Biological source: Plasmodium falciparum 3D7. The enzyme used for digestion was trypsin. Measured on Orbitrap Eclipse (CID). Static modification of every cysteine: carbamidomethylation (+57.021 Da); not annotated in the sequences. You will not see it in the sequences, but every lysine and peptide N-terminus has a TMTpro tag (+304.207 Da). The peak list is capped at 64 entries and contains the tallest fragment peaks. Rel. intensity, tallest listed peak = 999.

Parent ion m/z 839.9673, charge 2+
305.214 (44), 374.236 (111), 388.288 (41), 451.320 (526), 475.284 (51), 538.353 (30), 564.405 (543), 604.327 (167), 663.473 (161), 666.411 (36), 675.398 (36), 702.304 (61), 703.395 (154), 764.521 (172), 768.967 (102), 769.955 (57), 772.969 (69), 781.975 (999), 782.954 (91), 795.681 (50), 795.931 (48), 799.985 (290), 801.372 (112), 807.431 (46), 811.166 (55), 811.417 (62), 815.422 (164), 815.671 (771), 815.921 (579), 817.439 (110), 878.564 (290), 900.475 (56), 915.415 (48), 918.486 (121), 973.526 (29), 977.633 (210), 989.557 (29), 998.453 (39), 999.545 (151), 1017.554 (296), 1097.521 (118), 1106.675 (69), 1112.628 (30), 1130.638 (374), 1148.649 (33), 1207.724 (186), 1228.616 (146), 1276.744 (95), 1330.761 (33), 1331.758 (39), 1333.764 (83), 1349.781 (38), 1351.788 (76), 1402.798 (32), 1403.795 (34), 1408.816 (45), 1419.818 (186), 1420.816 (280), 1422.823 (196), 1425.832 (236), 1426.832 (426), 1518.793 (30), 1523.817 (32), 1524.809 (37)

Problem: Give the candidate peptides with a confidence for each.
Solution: S[+79.9663]TEVNTVLK (confidence 0.99)

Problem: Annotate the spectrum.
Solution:
cleaved tag: 305.214
y1: 451.320
b2-H3PO4: 475.284
y2: 564.405
b3-H3PO4: 604.327
y3: 663.473
b3: 702.304
b4-H3PO4: 703.395
y4: 764.521
b4: 801.372
b5-H3PO4: 817.439
y5: 878.564
b5: 915.415
b6-H3PO4: 918.486
y6: 977.633
b6-H2O: 998.453
b7-H3PO4: 1017.554
b7-H2O: 1097.521
y7: 1106.675
b8-H3PO4: 1130.638
y8: 1207.724
b8: 1228.616

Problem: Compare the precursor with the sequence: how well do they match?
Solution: Calculation gives m/z 839.9673, hence an error of +0.1 ppm.

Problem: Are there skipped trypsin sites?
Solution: No site was missed.

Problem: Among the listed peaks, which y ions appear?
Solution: y1, y2, y3, y4, y5, y6, y7 and y8.